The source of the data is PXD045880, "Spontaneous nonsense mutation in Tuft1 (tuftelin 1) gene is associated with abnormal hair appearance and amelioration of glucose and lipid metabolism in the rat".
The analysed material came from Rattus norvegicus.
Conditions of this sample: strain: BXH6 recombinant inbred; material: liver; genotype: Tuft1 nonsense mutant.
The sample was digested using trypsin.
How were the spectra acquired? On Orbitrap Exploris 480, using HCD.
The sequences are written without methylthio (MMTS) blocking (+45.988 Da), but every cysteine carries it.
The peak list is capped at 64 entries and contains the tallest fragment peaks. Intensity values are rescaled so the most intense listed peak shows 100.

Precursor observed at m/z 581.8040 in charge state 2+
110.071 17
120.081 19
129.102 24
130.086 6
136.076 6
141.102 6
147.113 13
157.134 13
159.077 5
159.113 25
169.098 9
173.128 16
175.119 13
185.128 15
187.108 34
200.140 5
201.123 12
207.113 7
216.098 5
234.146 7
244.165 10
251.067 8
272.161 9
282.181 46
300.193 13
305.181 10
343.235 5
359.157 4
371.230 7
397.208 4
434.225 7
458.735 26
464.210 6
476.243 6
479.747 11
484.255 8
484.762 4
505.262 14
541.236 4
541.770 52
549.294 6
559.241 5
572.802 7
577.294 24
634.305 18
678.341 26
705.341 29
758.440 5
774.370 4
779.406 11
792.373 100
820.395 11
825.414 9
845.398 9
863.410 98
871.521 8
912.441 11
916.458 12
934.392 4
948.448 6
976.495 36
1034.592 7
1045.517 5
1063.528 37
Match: VSLASAEAEASK
Certainty: very strong
Molecular formula: C48H83N13O20
Mass error: +4.9 ppm
Cleavages seen: 11 of 11
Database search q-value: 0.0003
What each peak is: 147.11 is y1, 234.15 is y2, 305.18 is y3, 434.23 is y4, 505.26 is y5, 634.31 is y6, 705.34 is y7, 792.37 is y8, 863.41 is y9, 976.50 is y10, 1063.53 is y11, 187.11 is b2, 300.19 is b3, 371.23 is b4, 129.10 is y1-H2O, 130.09 is y1-NH3, 774.37 is y8-H2O, 845.40 is y9-H2O, 479.75 is y10-H2O^2, 1045.52 is y11-H2O, 169.10 is b2-H2O, 282.18 is b3-H2O, 159.11 is a2, 343.24 is a4, 157.13 is internal LA-CO, 159.08 is internal AS, 173.13 is internal SL-CO, 185.13 is internal LA, 201.12 is internal SL, 272.16 is internal SLA, 359.16 is internal ASAE
Probable co-eluting peptide: TNQGWLDSSR/2 at m/z 582.28, with 175.12 is y1, 216.10 is b2, 464.21 is y4, 577.29 is y5, 820.40 is y7, 948.45 is y8